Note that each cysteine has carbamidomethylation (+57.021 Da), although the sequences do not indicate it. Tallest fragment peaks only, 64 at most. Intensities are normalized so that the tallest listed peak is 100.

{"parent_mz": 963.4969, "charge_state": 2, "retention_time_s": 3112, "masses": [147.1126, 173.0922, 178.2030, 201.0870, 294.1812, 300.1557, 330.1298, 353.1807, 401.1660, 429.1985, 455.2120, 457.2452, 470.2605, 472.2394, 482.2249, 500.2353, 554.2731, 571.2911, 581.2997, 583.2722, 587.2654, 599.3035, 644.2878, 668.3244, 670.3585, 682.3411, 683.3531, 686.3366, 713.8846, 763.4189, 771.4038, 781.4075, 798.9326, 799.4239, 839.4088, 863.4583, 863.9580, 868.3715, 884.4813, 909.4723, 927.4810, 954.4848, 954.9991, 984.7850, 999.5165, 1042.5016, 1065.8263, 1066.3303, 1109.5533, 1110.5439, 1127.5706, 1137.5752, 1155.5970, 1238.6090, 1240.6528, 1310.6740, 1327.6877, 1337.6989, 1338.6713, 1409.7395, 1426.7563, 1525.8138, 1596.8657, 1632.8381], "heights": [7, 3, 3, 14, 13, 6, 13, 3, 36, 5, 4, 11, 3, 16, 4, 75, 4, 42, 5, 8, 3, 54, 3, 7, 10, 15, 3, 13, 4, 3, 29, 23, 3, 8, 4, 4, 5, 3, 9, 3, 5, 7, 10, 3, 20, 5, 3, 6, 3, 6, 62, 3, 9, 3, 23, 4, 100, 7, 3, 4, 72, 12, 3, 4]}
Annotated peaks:
1327.6877 y11
500.2353 b5
1426.7563 y12
1127.5706 y9
599.3035 b6
571.2911 y4
401.1660 b4
771.4038 y6
1240.6528 y10
781.4075 b8-H2O
999.5165 y8
472.2394 a5
201.0870 b2
330.1298 b3
686.3366 b7
294.1812 y2
1525.8138 y13
457.2452 y3
670.3585 y5
884.4813 y7
1155.5970 b11
799.4239 b8
668.3244 b7-H2O
954.4848 prec-H2O²⁺
1337.6989 b13-H2O
147.1126 y1
1110.5439 y9-NH3
300.1557 internal EAV
1042.5016 b10
927.4810 b9
863.9580 y15²⁺ 13C
429.1985 internal EEAV
581.2997 b6-H2O
1310.6740 y11-NH3
1409.7395 y12-NH3
482.2249 b5-H2O
713.8846 y12²⁺
863.4583 y15²⁺
1338.6713 b13-NH3
798.9326 y14²⁺
470.2605 internal IQDI
1596.8657 y14
763.4189 y13²⁺
1109.5533 y9-H2O
909.4723 b9-H2O
1137.5752 b11-H2O
173.0922 a2
Putative peptide: AEEAVVSIQDITVNYFK
Certainty: almost certain
PTMs: none
Precursor error: +0.5 ppm
Matched intensity: 91%
Cleavages seen: 15 of 16
Precursor neutral mass: 1924.979 Da
Order taken from the database: A1-E2

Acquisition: Recorded for this sample: run type: standard. The technique used to fragment the peptides was HCD. Origin: chemical peptide synthesis.